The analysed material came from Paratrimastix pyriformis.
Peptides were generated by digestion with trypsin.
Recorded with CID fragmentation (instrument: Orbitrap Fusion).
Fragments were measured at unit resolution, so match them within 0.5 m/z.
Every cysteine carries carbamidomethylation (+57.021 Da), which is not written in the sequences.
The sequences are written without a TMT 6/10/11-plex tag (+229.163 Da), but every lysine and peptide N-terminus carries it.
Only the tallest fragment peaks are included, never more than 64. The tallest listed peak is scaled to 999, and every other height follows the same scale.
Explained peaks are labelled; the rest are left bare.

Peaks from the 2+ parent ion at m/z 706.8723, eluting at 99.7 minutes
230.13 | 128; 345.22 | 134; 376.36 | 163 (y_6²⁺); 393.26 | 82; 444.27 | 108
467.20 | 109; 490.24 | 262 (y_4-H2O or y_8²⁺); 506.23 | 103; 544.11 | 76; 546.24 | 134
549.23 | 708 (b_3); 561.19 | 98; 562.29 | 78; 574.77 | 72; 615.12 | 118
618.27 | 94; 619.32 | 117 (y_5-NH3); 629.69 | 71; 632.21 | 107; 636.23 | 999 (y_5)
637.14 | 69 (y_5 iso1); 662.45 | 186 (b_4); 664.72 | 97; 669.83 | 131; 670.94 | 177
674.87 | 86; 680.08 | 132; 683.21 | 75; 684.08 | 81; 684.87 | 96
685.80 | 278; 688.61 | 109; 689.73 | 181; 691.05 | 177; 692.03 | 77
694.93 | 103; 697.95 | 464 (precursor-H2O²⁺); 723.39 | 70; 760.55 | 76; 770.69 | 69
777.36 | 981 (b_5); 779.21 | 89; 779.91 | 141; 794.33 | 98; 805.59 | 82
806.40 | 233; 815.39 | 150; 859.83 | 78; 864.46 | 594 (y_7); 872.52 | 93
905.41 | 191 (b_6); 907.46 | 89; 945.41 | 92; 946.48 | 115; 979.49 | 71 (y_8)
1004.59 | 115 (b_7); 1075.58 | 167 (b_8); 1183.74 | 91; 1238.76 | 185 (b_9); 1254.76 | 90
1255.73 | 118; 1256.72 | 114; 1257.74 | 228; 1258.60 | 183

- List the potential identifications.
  {"GFDLDQVAYR": "confident, 99%"}